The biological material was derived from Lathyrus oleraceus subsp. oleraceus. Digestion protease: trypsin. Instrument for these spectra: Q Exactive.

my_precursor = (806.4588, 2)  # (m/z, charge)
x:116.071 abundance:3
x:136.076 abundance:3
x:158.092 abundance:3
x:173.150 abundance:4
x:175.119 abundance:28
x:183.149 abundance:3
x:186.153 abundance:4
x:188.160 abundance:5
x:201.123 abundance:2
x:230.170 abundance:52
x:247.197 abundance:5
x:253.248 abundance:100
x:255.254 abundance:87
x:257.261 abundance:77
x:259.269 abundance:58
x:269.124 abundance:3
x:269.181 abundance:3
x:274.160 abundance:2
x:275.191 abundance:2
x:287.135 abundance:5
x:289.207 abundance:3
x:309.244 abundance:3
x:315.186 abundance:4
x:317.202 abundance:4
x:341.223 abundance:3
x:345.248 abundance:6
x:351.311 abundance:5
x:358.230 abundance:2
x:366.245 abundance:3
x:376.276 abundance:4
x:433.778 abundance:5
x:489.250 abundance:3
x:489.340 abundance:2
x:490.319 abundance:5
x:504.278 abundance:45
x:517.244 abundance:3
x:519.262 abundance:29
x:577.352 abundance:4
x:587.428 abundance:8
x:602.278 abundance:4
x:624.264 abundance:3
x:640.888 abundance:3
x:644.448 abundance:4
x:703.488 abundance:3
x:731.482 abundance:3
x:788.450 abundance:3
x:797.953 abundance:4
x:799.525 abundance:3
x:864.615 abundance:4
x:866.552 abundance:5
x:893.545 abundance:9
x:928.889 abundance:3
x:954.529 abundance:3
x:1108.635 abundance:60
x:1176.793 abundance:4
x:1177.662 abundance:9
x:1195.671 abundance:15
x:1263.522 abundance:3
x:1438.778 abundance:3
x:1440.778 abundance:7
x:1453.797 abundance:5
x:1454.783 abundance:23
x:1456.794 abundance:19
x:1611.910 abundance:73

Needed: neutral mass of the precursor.
By the relation M = (m/z − 1.00728) × 2, M is 1610.903 Da.

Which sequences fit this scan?
[+229.1629]-K[+229.1629]GSYVDSLER (very high, 98%)

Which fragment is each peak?
175.119 [y1], 504.278 [y4], 587.428 [b1], 644.448 [b2], 731.482 [b3], 1108.635 [b6], 1195.671 [b7], 158.092 [y1-NH3], 287.135 [y2-NH3], 602.278 [y5-NH3], 1177.662 [b7-H2O], 703.488 [a3], 797.953 [p-NH3++], 1611.910 [p], 136.076 [Imm-Y], 230.170 [tag ion]

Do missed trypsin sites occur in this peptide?
1 left uncut: after K1.

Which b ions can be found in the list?
b1, b2, b3, b6 and b7.

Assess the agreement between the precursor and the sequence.
Since the calculated m/z is 806.4590, the error works out to -0.2 ppm.